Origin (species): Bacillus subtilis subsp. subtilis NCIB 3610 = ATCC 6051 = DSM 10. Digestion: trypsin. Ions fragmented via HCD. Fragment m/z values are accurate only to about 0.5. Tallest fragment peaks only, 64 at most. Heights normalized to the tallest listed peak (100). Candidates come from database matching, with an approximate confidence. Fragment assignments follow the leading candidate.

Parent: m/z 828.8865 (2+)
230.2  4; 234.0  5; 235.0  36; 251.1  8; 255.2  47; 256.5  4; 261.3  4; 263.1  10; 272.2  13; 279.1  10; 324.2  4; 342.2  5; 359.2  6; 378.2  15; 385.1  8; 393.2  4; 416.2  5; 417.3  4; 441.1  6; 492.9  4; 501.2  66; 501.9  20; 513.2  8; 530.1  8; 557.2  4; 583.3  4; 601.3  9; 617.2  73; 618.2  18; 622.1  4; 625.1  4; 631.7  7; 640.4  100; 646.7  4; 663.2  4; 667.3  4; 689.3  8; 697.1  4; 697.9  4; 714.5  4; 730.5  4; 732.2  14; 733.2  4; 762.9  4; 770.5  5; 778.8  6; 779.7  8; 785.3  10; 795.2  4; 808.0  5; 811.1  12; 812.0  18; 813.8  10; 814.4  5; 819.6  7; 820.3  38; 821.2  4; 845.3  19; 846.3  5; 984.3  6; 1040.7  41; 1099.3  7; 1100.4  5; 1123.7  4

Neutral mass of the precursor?
1655.758 Da = 2 × (m/z − 1.00728).

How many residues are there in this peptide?
14 amino acid residues.

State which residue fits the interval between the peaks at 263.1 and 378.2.
Gap: 115.1 | Match: aspartate (D) | Residue mass: 115.0

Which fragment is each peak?
272.2 y2
359.2 y3
416.2 y4
530.1 y5
617.2 y6
732.2 y7
845.3 y8
501.2 y9++
640.4 y11++
263.1 b2
378.2 b3
1040.7 b8
255.2 y2-NH3
342.2 y3-NH3
795.2 b6-NH3
235.0 a2
820.3 p-H2O++
618.2 y6 M+1
733.2 y7 M+1
846.3 y8 M+1

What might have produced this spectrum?
* VYDYDRLDSNGSPR [0.99]

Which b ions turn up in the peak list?
b2, b3 and b8.

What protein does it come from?
Putative mannose-6-phosphate isomerase YvyI (yvyI, P39841), residues 194 to 207.

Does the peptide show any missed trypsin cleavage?
1 altogether: after R6.